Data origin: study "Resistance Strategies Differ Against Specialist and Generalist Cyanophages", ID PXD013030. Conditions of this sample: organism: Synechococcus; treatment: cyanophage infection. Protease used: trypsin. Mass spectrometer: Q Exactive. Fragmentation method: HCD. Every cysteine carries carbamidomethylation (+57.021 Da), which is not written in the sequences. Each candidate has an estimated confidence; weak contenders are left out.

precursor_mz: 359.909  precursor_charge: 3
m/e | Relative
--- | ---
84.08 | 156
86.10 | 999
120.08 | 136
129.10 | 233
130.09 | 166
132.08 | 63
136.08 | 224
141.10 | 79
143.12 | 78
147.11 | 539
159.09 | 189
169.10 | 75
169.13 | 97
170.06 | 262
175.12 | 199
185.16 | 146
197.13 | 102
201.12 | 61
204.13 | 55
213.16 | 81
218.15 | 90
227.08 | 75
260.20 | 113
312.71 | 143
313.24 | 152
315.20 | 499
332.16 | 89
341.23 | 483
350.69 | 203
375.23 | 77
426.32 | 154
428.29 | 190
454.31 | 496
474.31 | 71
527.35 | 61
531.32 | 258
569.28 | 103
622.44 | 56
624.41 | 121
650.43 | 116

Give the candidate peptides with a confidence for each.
{"RAILPVLPAK": "99%"}

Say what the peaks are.
y1 147.11, y2 218.15, y3 315.20, y4 428.29, y5 527.35, y6 624.41, y6++ 312.71, b3 341.23, b4 454.31, b6 650.43, y1-H2O 129.10, y1-NH3 130.09, y2-NH3 201.12, a3 313.24, a4 426.32, a6 622.44, int PA-CO 141.10, int PA 169.10, int PV-CO 169.13, int VL-CO 185.16, int PV 197.13, int VL 213.16, Imm-K-NH3 84.08, Imm-L/I 86.10

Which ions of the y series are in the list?
y1, y2, y3, y4, y5 and y6.

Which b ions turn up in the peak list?
b3, b4 and b6.

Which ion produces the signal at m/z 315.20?
The ion y3 gives the peak at m/z 315.20; it corresponds to the last 3 residues (PAK), charge 1+.